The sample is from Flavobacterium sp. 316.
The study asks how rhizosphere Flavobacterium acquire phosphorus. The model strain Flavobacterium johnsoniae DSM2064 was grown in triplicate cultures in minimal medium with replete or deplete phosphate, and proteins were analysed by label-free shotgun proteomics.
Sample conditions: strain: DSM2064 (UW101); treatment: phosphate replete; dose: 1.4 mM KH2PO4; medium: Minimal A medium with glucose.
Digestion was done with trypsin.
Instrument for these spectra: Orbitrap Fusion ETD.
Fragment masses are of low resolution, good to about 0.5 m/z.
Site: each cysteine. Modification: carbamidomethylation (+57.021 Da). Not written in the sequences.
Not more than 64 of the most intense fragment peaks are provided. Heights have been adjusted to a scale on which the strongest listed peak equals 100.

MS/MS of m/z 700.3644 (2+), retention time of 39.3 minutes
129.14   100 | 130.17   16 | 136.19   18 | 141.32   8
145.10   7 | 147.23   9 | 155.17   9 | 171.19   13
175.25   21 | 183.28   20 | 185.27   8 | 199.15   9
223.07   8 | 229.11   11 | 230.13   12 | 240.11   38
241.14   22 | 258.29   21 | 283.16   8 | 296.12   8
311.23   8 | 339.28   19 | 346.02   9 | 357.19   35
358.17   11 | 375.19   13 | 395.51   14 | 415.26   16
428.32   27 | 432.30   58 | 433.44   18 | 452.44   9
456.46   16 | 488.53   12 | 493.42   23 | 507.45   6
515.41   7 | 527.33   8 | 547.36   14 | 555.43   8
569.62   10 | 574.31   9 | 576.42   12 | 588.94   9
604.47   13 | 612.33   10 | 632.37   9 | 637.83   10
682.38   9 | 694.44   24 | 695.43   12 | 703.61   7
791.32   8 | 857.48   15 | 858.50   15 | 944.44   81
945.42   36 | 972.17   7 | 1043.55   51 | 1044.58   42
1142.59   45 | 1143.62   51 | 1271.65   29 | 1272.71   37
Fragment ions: 136.19 imm(Y), 175.25 y1, 230.13 a2, 240.11 b2-H2O, 258.29 b2, 339.28 b3-H2O, 357.19 b3, 358.17 b3 iso1, 375.19 y3, 415.26 y4-NH3, 428.32 a4, 432.30 y4, 433.44 y4 iso1, 456.46 b4, 515.41 a5, 547.36 y5, 694.44 y6, 695.43 y6 iso1, 857.48 y7, 944.44 y8, 945.42 y8 iso1, 1043.55 y9, 1044.58 y9 iso1, 1142.59 y10, 1271.65 y11
Leading candidate: KEVVSYFDGSLR
Confidence: 0.99
PTMs: none
Chemical formula: C63H98N16O20
Theoretical neutral mass: 1398.7143 Da
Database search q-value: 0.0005
Source protein: DUF6443 domain-containing protein (UN65_10205, A0AAI8CI82)
Location: 392-403
Precursor neutral mass: 1398.714 Da